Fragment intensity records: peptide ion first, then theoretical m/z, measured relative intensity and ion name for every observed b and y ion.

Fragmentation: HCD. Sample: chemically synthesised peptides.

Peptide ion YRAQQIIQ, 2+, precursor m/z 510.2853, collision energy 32
760.410/100 "b6+"
147.076/96 "y1+"
647.326/86 "b5+"
873.494/53 "b7+"
260.160/33 "y2+"
324.167/21 "b5++"
519.267/17 "b4+"
320.172/4 "b2+"
380.709/4 "b6++"
391.209/2 "b3+"

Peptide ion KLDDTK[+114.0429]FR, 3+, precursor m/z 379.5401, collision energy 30
322.187/100 "y2+"
472.240/19 "b4+"
175.119/18 "y1+"
564.325/9 "y3+"
573.288/9 "b5+"
357.213/6 "b3+"
242.186/4 "b2+"
665.373/3 "y4+"
333.190/2 "y4++"
780.400/2 "y5+"
161.597/1 "y2++"
282.666/1 "y3++"

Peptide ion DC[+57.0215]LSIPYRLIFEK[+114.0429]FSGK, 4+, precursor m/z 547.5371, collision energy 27
799.938/100 "y12++"
533.628/35 "y12+++"
276.065/30 "b2+"
438.235/13 "y4+"
899.996/10 "y14++"
680.373/7 "y5+"
291.166/6 "y3+"
476.181/6 "b4+"
856.480/6 "y13++"
638.028/5 "y15+++"
204.134/4 "y2+"
389.149/4 "b3+"
478.745/4 "y7++"
571.323/4 "y13+++"
751.412/4 "y11++"
809.415/4 "y6+"
956.484/4 "y7+"
340.690/3 "y5++"
600.333/3 "y14+++"
147.113/2 "y1+"
559.787/2 "b9++"
503.245/1 "b8++"

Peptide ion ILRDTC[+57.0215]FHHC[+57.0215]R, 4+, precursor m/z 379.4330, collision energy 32
467.880/100 "y10+++"
472.209/91 "y3+"
609.267/32 "y4+"
335.150/30 "y2+"
236.608/23 "y3++"
305.137/20 "y4++"
175.119/18 "y1+"
430.186/13 "y9+++"
566.724/8 "y8++"
509.211/7 "y7++"
756.336/6 "y5+"
378.672/4 "y5++"
458.687/4 "y6++"
380.195/2 "b6++"

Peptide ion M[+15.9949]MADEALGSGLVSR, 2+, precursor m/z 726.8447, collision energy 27
675.378/100 "y7+"
1174.606/66 "y12+"
788.462/55 "y8+"
279.083/52 "b2+"
859.500/41 "y9+"
988.542/23 "y10+"
1103.569/23 "y11+"
465.147/19 "b4+"
350.120/18 "b3+"
262.151/16 "y2+"
618.357/16 "y6+"
531.325/15 "y5+"
665.227/15 "b6+"
594.190/11 "b5+"
778.311/11 "b7+"
361.219/9 "y3+"
175.119/4 "y1+"
474.303/3 "y4+"
835.332/2 "b8+"
922.365/2 "b9+"
1092.470/2 "b11+"
1305.647/1 "y13+"

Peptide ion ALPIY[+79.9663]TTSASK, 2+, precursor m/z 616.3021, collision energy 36
524.242/100 "y9++"
837.339/49 "y7+"
950.423/27 "y8+"
234.145/22 "y2+"
147.113/16 "y1+"
1047.476/15 "y9+"
594.309/13 "y6+"
392.214/9 "y4+"
475.715/9 "y8++"
493.262/7 "y5+"
185.128/6 "b2+"
305.182/6 "y3+"
282.181/2 "b3+"

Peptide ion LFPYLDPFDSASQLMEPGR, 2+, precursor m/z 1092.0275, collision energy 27
961.951/100 "y17++"
1434.668/83 "y13+"
329.193/36 "y3+"
1549.695/34 "y14+"
1075.520/17 "y10+"
458.236/11 "y4+"
1662.779/10 "y15+"
717.838/9 "y13++"
589.276/8 "y5+"
702.360/8 "y6+"
917.451/8 "y8+"
261.160/7 "b2+"
634.360/7 "b5+"
749.387/7 "b6+"
988.488/7 "y9+"
1035.485/7 "y18++"
521.276/6 "b4+"
1190.547/5 "y11+"
1922.895/5 "y17+"
358.213/4 "b3+"
1337.615/4 "y12+"
830.419/3 "y7+"

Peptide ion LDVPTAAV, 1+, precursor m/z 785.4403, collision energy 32
458.261/100 "y5+"
229.118/15 "b2+"
260.160/9 "y3+"
328.187/8 "b3+"
189.123/7 "y2+"
361.208/7 "y4+"
557.329/7 "y6+"
597.324/7 "b6+"
668.361/7 "b7+"
425.239/4 "b4+"
118.086/2 "y1+"

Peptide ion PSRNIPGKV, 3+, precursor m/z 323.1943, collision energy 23
400.255/100 "y4+"
435.761/88 "y8++"
455.236/63 "b4+"
568.320/43 "b5+"
284.664/35 "b5++"
228.122/27 "b4++"
200.631/22 "y4++"
303.203/20 "y3+"
118.086/19 "y1+"
722.394/18 "b7+"
246.181/17 "y2+"
425.748/14 "b8++"
361.701/9 "b7++"
333.190/8 "b6++"
392.245/4 "y7++"
341.193/3 "b3+"
171.100/2 "b3++"
185.092/1 "b2+"

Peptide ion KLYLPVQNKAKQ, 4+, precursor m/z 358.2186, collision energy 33
405.250/100 "b3+"
147.076/65 "y1+"
456.767/53 "y8++"
716.405/21 "y6+"
588.346/20 "y5+"
275.171/18 "y2+"
408.240/18 "y7++"
518.334/16 "b4+"
242.186/13 "b2+"
346.208/13 "y3+"
815.473/12 "y7+"
304.847/11 "y8+++"
474.303/10 "y4+"
358.706/8 "y6++"
237.655/1 "y4++"
294.677/1 "y5++"

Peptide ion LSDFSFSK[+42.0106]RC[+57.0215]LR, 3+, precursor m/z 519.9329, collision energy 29
722.854/100 "y11++"
679.338/73 "y10++"
621.824/35 "y9++"
548.290/16 "y8++"
201.123/8 "b2+"
504.774/4 "y7++"
175.119/2 "y1+"
316.150/2 "b3+"
431.240/2 "y6++"

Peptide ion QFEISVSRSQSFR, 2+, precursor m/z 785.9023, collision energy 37
175.119/100 "y1+"
583.817/68 "y10++"
405.177/57 "b3+"
276.134/49 "b2+"
624.310/34 "y5+"
1396.686/16 "b12+"
625.312/13 "b11++"
721.873/12 "y12++"
409.219/11 "y3+"
527.275/11 "y9++"
483.759/10 "y8++"
322.187/9 "y2+"
518.261/9 "b4+"
537.278/9 "y4+"
648.339/9 "y11++"
1053.544/9 "y9+"
1166.628/7 "y10+"
1295.670/6 "y11+"

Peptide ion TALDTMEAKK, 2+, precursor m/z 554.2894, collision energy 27
935.487/100 "y8+"
822.403/88 "y7+"
173.092/87 "b2+"
468.247/82 "y8++"
707.376/37 "y6+"
503.766/32 "y9++"
147.113/16 "y1+"
286.176/15 "b3+"
606.328/12 "y5+"
401.203/11 "b4+"
346.245/9 "y3+"
475.287/7 "y4+"
1006.524/7 "y9+"
275.208/6 "y2+"
354.191/4 "y6++"
411.705/4 "y7++"
502.251/3 "b5+"
961.466/3 "b9+"
633.291/2 "b6+"
762.334/2 "b7+"
833.371/2 "b8+"
481.237/1 "b9++"